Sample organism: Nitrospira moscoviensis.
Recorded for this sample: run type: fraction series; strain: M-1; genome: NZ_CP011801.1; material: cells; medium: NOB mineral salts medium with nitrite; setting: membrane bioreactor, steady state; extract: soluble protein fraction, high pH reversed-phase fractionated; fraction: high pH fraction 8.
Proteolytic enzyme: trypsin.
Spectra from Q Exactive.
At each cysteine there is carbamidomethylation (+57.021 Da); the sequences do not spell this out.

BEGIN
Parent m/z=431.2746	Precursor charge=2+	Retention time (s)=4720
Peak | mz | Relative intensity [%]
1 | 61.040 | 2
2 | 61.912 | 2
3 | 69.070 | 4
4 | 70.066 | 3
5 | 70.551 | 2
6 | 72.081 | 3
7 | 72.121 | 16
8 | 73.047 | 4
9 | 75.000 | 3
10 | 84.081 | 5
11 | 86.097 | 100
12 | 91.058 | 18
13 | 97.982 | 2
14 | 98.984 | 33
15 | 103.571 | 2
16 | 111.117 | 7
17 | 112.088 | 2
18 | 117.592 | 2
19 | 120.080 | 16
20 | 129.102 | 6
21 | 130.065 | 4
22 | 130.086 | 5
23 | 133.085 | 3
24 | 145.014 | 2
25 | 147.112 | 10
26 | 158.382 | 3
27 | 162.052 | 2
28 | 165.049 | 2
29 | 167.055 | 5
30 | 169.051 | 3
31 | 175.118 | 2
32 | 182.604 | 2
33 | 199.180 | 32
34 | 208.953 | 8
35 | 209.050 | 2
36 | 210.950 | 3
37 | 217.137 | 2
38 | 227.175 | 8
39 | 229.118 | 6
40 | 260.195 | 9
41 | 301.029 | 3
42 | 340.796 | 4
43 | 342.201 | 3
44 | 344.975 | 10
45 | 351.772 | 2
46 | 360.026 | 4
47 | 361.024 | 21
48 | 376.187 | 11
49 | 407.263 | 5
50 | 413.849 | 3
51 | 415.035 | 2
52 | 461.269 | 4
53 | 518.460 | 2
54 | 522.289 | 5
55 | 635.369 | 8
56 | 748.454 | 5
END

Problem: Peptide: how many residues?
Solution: Length: 7 residues.

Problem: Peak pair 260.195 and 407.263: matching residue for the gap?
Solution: A residue mass of 147.068, that of phenylalanine (F), matches the observed gap of 147.068.

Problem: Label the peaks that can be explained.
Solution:
y1 +K	147.112
y2 +L	260.195
y3 +F	407.263
y4 +D	522.289
y5 +I	635.369
y6 +L	748.454
b2 +LL	227.175
y1-H2O	129.102
y1-NH3	130.086
a2	199.180
int(ID)	229.118
int(LID)	342.201
int(IDF)	376.187
imm K-NH3	84.081
imm L/I	86.097
imm F	120.080

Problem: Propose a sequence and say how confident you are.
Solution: LLIDFLK
Estimated confidence: 99%

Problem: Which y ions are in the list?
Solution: y1, y2, y3, y4, y5 and y6.

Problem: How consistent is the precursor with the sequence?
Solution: The calculated m/z comes out at 431.2758, for an error of -2.9 ppm.

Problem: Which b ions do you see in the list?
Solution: b2.